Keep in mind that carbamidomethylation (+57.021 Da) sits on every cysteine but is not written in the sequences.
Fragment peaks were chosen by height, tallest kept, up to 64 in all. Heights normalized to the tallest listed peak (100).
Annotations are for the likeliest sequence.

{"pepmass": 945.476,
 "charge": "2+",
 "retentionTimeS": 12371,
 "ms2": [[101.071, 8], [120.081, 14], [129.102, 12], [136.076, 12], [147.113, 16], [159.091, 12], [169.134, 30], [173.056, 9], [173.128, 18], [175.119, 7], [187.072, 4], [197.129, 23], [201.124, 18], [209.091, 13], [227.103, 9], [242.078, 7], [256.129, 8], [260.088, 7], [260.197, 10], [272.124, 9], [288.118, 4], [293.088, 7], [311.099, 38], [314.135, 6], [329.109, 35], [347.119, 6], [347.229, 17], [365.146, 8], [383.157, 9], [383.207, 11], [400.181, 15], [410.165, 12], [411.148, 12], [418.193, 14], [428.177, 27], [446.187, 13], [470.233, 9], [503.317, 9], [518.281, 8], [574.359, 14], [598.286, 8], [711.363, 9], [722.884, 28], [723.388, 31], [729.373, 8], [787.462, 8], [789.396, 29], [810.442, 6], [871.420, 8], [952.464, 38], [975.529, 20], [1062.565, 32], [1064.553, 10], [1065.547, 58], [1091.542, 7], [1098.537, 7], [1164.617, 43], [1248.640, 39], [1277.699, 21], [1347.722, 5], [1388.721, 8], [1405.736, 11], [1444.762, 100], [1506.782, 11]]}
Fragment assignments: 147.11 (y1), 260.20 (y2), 347.23 (y3), 503.32 (y5), 574.36 (y6), 787.46 (y8), 975.53 (y10), 1062.57 (y11), 1248.64 (y12), 1444.76 (y14), 722.88 (y14 2+), 173.06 (b2), 260.09 (b3), 347.12 (b4), 446.19 (b5), 129.10 (y1-H2O), 242.08 (b3-H2O), 329.11 (b4-H2O), 428.18 (b5-H2O), 418.19 (a5), 383.21 (internal PVW), 159.09 (W immonium), 723.39 (y14 2+ isotope)
Assignment: GDSSVPVWSGMNVAGVSLK, almost certain
Molecular formula: C82H132N22O27S
Explained intensity: 45%
Protein match: L-lactate dehydrogenase A chain (LDHA, P00338)
Residues: 194-212
Protein's organism: Homo sapiens
Neutral mass: 1888.937 Da

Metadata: The specimen is from Homo sapiens. Recorded for this sample: material: cell line; strain: SKOV3IP1. Fragmentation technique: HCD.